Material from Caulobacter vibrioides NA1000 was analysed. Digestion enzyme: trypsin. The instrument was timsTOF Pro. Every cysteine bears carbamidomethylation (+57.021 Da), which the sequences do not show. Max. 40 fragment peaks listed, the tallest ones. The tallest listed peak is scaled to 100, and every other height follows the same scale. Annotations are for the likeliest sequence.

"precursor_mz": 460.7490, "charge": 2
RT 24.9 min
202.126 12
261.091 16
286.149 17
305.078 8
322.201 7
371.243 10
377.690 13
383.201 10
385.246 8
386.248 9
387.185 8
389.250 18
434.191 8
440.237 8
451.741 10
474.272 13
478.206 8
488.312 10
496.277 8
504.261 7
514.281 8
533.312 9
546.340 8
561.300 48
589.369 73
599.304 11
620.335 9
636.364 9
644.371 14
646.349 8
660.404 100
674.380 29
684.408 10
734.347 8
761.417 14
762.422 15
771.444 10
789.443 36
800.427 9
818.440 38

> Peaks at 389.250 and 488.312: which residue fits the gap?
Peak-to-peak difference 99.062; matches valine (V), residue mass 99.068.

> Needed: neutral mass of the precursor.
That works out to 919.483 Da: (m/z − 1.00728) × 2.

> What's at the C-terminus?
The residue is arginine (R).

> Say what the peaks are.
m/z 261.091: b2
m/z 371.243: y3-H2O
m/z 385.246: int(ATVL)
m/z 389.250: y3
m/z 451.741: precursor-H2O++
m/z 488.312: y4
m/z 589.369: y5
m/z 660.404: y6
m/z 771.444: y7-H2O
m/z 789.443: y7

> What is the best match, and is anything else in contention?
  MEATVLTR - very strong, 99%
Probably mixed in: TGSISDALR (2+, m/z 460.25): y5 561.300, y6 674.380, y7 761.417, y8 818.440